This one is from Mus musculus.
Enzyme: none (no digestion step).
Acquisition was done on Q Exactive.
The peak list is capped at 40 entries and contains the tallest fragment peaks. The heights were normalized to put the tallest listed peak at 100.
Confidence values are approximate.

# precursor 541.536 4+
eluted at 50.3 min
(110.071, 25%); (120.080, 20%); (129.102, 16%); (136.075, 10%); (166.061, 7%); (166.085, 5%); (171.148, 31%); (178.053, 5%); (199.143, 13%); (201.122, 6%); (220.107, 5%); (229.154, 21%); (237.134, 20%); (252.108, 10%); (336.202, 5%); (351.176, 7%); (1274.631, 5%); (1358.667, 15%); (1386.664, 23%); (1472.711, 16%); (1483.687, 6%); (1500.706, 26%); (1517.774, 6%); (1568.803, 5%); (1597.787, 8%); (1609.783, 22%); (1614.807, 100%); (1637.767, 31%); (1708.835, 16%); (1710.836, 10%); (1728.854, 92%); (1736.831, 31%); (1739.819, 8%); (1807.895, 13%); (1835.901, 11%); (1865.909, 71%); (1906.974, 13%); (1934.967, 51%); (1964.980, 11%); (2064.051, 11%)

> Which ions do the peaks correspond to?
229.15 = y2, 1274.63 = y9, 1614.81 = y12, 1728.85 = y13, 1865.91 = y14, 1964.98 = y15, 2064.05 = y16, 199.14 = b2, 1934.97 = b15, 1597.79 = y12-NH3, 1710.84 = y13-H2O, 171.15 = a2, 1906.97 = a15, 237.13 = internal-VH, 252.11 = internal-HN, 336.20 = internal-VVH, 351.18 = internal-VHN, 110.07 = H immonium, 136.08 = Y immonium

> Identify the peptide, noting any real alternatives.
  VVVHNPSRPWWERYQPI, 0.99

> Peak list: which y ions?
y2, y9, y12, y13, y14, y15 and y16.

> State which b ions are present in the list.
b2 and b15.

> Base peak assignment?
The peak at m/z 1614.807 belongs to y12, i.e. the last 12 residues (PSRPWWERYQPI), charge 1+.